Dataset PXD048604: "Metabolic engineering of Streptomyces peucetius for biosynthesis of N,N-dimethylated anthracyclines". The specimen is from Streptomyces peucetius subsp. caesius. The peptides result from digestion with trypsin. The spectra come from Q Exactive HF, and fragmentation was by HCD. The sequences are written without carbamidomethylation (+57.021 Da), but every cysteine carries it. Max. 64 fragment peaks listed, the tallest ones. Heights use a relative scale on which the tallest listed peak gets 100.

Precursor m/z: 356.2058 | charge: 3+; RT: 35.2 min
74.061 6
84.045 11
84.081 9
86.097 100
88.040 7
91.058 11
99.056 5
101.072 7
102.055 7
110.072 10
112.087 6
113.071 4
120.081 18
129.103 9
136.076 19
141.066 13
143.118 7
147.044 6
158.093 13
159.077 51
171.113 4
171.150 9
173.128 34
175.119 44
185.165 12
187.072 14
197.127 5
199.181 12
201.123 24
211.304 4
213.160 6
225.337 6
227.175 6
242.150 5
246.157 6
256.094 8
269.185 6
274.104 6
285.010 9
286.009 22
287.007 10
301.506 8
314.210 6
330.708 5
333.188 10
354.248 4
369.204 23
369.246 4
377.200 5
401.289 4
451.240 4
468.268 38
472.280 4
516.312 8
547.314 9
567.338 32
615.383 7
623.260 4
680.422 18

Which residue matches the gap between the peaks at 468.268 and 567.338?
The gap is 99.070, which matches valine (V), residue mass 99.068.

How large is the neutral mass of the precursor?
1065.596 Da, the result of (m/z minus 1.00728) times 3.

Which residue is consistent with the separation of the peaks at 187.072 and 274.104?
Subtraction gives 87.032, which matches the residue mass of serine (S) (87.032).

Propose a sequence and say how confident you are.
DASLLVVGHR
Estimated probability: 0.99

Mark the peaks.
86.097 = immonium L/I | 88.040 = a1 | 110.072 = immonium H | 112.087 = immonium R-NH3 | 158.093 = y1-NH3 | 159.077 = a2 | 173.128 = int. SL-CO | 175.119 = y1 | 185.165 = int. LV-CO | 187.072 = b2 | 199.181 = int. LL-CO | 201.123 = int. SL | 213.160 = int. LV | 227.175 = int. LL | 256.094 = b3-H2O | 274.104 = b3 | 314.210 = int. SLL | 369.204 = y3 | 451.240 = y4-NH3 | 468.268 = y4 | 567.338 = y5 | 680.422 = y6

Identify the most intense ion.
The ion immonium L/I accounts for m/z 86.097: the immonium ion of leucine or isoleucine.